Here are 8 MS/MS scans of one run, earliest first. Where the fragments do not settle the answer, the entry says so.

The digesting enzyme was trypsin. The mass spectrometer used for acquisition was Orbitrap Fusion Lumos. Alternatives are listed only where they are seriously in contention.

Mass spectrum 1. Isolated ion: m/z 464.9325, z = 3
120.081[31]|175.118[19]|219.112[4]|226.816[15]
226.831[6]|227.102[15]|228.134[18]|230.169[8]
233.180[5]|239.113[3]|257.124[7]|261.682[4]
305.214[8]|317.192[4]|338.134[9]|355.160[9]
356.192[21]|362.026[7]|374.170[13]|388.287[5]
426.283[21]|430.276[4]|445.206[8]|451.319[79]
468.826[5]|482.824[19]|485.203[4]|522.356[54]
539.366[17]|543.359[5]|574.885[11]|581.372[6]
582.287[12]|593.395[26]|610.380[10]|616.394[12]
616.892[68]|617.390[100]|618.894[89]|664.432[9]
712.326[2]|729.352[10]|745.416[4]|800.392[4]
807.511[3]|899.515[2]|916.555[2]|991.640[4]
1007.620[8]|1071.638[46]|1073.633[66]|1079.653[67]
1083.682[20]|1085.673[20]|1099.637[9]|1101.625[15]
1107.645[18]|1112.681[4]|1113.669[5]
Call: VQQPEFAAAK(tmtpro) (0.99)
Calculated mass: 1391.7734 Da
Cleavages seen: 7 of 9
Residues whose order the peaks leave open: V1-Q2, P4-E5
Identified fragments:
- 120.081: Imm-F
- 228.134: b2
- 261.682: y2²⁺
- 305.214: whole tag
- 355.160: QPE internal
- 356.192: b3
- 374.170: PEF internal
- 445.206: PEFA internal
- 451.319: y1
- 522.356: y2
- 582.287: b5
- 593.395: y3
- 664.432: y4
- 712.326: b6-NH3
- 729.352: b6
- 800.392: b7

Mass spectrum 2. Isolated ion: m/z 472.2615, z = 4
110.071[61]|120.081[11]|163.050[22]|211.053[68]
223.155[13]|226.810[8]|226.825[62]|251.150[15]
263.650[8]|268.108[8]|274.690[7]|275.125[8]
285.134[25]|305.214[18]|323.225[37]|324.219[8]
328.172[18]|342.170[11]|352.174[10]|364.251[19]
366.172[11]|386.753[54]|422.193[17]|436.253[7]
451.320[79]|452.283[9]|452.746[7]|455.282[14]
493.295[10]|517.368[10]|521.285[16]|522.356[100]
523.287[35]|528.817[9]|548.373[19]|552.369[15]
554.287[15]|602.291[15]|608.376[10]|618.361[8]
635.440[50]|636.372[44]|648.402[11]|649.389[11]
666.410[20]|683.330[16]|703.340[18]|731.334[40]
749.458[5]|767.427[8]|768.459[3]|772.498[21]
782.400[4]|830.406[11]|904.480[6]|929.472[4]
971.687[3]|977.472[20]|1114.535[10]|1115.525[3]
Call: (tmtpro)-MGSEVFHHLAK(tmtpro) plus a sodium ion in place of a proton (+21.982 Da), site not determined (0.90)
Identified fragments:
- 110.071: Imm-H
- 120.081: Imm-F
- 223.155: HL-CO internal
- 251.150: HL internal
- 275.125: HH internal
- 285.134: FH internal
- 305.214: whole tag
- 386.753: y4²⁺
- 422.193: FHH internal
- 436.253: b1
- 451.320: y1
- 455.282: y5²⁺
- 522.356: y2
- 528.817: y6²⁺
- 635.440: y3
- 703.340: a4
- 731.334: b4
- 772.498: y4
- 830.406: b5
- 977.472: b6
- 1114.535: b7

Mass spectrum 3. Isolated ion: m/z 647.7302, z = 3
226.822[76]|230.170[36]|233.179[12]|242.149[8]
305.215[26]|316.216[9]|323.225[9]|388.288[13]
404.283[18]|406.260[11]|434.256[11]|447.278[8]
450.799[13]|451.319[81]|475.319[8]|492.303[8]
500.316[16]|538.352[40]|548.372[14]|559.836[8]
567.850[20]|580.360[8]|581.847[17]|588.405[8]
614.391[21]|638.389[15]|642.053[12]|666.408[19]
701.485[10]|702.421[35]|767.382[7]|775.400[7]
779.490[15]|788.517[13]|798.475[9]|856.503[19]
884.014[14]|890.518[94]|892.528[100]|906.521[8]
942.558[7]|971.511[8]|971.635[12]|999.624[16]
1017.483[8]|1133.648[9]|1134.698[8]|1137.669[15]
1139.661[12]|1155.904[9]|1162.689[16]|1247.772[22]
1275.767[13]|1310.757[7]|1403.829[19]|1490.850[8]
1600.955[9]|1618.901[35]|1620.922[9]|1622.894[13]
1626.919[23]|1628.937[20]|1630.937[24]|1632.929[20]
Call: (tmtpro)-GLRPSLAYLQSK(tmtpro) (0.70) or (tmtpro)-GLRPSIAYLQSK(tmtpro) (0.30)
The sequence fits with Ile and with Leu.
Identified fragments (top candidate):
- 305.215: whole tag
- 316.216: b3²⁺
- 451.319: y1
- 475.319: b2
- 500.316: b7²⁺
- 538.352: y2
- 581.847: b8²⁺
- 614.391: b3-NH3
- 638.389: b9²⁺
- 642.053: parent-NH3³⁺
- 666.408: y3
- 702.421: b10²⁺
- 779.490: y4
- 798.475: b5-NH3
- 942.558: y5
- 971.635: a7
- 999.624: b7
- 1134.698: a8
- 1162.689: b8
- 1247.772: a9
- 1275.767: b9
- 1310.757: y9
- 1403.829: b10
- 1490.850: b11

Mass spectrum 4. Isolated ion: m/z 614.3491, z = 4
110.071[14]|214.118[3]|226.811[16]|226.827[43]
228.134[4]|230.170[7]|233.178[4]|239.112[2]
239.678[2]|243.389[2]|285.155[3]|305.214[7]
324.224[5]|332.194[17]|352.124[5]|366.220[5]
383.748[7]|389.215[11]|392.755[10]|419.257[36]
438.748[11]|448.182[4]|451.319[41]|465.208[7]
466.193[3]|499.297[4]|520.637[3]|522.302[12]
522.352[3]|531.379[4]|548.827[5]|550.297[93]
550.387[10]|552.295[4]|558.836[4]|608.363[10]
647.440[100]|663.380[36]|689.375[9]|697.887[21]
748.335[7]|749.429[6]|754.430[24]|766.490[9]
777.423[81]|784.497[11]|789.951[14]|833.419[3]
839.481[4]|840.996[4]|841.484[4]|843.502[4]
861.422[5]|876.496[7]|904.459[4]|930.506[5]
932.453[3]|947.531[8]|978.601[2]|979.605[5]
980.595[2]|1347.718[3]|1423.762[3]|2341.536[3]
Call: (tmtpro)-NMINVALN(-nh3)NGTLQHPVK(tmtpro) (0.30) or (tmtpro)-NMINVALNN(-nh3)GTLQHPVK(tmtpro) (0.30) or (tmtpro)-NMINVALNNGTLQ(-nh3)HPVK(tmtpro) (0.10) or anything else (0.30)
Too few site-determining ions to place the modification firmly.
Identified fragments (top candidate):
- 110.071: Imm-H
- 214.118: NV internal
- 228.134: IN internal
- 285.155: NVA internal
- 305.214: whole tag
- 324.224: y3²⁺
- 392.755: y4²⁺
- 419.257: b1
- 451.319: y1
- 522.302: a2
- 550.297: b2
- 550.387: y2
- 647.440: y3
- 663.380: b3
- 689.375: y10-NH3²⁺
- 697.887: y10²⁺
- 749.429: a4
- 754.430: y11²⁺
- 766.490: y4-H2O
- 777.423: b4
- 784.497: y4
- 789.951: y12²⁺
- 839.481: y13²⁺
- 876.496: b5
- 930.506: b6-NH3
- 947.531: b6

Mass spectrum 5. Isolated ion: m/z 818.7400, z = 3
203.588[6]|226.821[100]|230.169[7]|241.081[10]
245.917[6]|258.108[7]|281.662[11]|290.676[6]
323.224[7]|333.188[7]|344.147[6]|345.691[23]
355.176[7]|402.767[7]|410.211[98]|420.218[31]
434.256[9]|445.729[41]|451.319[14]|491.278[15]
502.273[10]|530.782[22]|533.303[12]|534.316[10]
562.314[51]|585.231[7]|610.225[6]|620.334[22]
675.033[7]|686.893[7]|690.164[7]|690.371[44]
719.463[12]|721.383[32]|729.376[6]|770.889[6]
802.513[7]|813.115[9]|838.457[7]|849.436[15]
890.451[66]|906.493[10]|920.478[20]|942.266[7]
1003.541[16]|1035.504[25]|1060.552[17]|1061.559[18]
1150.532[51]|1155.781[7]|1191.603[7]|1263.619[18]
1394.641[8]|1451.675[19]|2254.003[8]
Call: (tmtpro)-EGAQEALGMLDN(deam)AQTSISGTR (0.99)
Calculated mass: 2453.2029 Da
Cleavages seen: 17 of 20
From protein: Flagellin (fliC5, Q6H8R3)
Residues whose order the peaks leave open: E5-A6, G19-R21
Identified fragments:
- 258.108: QE internal
- 333.188: y3
- 344.147: LDN(deam) internal
- 420.218: y4
- 434.256: b1
- 491.278: b2
- 533.303: y5
- 534.316: a3
- 562.314: b3
- 620.334: y6
- 690.371: b4
- 721.383: y7
- 849.436: y8
- 890.451: b6
- 920.478: y9
- 1003.541: b7
- 1035.504: y10
- 1060.552: b8
- 1061.559: b8+i
- 1150.532: y11
- 1191.603: b9
- 1263.619: y12
- 1451.675: y14

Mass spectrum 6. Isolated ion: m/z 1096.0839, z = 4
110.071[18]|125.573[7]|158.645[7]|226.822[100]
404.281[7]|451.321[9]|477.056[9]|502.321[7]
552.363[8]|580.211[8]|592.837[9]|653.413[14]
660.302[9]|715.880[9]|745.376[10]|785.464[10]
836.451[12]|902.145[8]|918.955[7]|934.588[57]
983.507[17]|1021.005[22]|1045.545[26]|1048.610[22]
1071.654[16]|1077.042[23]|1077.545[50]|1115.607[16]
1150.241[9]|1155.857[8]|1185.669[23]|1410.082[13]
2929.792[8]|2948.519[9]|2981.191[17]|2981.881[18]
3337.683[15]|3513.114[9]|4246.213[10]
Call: (tmtpro)-VNGFNVLHPM(ox)GYDAFGLPAEQYAIQTGVHPAITTK(tmtpro) (0.85) or anything else (0.15)
Calculated mass: 4380.2862 Da
Cleavages seen: 11 of 34
From protein: Leucine--tRNA ligase (leuS, Q6MQU3)
Residues whose order the peaks leave open: N2-N5, V6-L7, P9-L17, P18-A23, I24-V28, P30-I32
Identified fragments:
- 110.071: Imm-H
- 404.281: b1
- 451.321: y1
- 552.363: y2
- 653.413: y3
- 785.464: y12²⁺
- 836.451: b5
- 934.588: y6
- 1048.610: b7
- 1071.654: y7
- 1077.042: b17²⁺
- 1077.545: b17²⁺+i
- 1185.669: b8

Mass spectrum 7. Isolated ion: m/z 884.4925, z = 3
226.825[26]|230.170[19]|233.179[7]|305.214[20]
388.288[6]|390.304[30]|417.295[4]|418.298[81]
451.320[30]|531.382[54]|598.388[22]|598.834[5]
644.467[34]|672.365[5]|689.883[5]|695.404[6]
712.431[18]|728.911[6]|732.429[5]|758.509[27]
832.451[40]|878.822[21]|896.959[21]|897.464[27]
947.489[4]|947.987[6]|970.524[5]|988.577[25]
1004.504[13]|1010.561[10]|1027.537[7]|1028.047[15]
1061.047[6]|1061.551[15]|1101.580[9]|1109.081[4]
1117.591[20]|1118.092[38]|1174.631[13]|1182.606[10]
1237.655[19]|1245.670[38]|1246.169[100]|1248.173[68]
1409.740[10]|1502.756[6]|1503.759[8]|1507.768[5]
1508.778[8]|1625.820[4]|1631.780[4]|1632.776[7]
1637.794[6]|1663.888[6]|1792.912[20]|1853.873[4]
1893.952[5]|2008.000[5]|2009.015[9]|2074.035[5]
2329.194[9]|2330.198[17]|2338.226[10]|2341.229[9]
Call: (tmtpro)-ILINTPASQGGIGDLYNFK(tmtpro) plus a sodium ion in place of a proton (+21.982 Da), site not determined (0.90)
Identified fragments:
- 305.214: whole tag
- 390.304: a1
- 418.298: b1
- 451.320: y1
- 531.382: b2
- 598.388: y2
- 644.467: b3
- 695.404: y3-NH3
- 712.431: y3
- 758.509: b4
- 878.822: parent-NH3³⁺
- 896.959: y14²⁺
- 897.464: y14²⁺+i
- 947.489: y15²⁺
- 947.987: y15²⁺+i
- 988.577: y5
- 1004.504: y16²⁺
- 1061.047: y17²⁺
- 1061.551: y17²⁺+i
- 1109.081: y18-NH3²⁺
- 1117.591: y18²⁺
- 1118.092: y18²⁺+i
- 1182.606: y7
- 1409.740: y10
- 1663.888: b14
- 1792.912: y14
- 1893.952: y15
- 2008.000: y16
- 2009.015: y16+i

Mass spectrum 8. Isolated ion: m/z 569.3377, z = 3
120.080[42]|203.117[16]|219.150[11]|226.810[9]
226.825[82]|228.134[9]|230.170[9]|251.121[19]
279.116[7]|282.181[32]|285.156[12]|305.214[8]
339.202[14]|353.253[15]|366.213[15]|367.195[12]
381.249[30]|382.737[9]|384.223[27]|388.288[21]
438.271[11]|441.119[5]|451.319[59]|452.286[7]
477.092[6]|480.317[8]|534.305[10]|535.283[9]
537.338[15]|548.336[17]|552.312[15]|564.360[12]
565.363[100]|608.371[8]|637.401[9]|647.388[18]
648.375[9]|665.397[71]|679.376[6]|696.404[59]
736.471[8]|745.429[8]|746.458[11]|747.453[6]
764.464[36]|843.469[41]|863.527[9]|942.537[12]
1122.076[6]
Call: QVGVPALVVFMNK(tmtpro) (0.99)
Calculated mass: 1704.9921 Da
Cleavages seen: 10 of 12
From protein: Elongation factor Tu (tuf, Q6MJ00)
Residues whose order the peaks leave open: Q1-V2, P5-A6
Identified fragments:
- 120.080: Imm-F
- 228.134: b2
- 251.121: FM-CO internal
- 279.116: FM internal
- 282.181: PAL internal
- 285.156: b3
- 305.214: whole tag
- 366.213: b4-H2O
- 367.195: b4-NH3
- 381.249: VPAL internal
- 384.223: b4
- 451.319: y1
- 480.317: PALVV internal
- 534.305: b6-H2O
- 535.283: b6-NH3
- 548.336: y2-NH3
- 552.312: b6
- 565.363: y2
- 637.401: a7
- 647.388: b7-H2O
- 648.375: b7-NH3
- 665.397: b7
- 679.376: y3-NH3
- 696.404: y3
- 736.471: a8
- 746.458: b8-H2O
- 764.464: b8
- 843.469: y4
- 863.527: b9
- 942.537: y5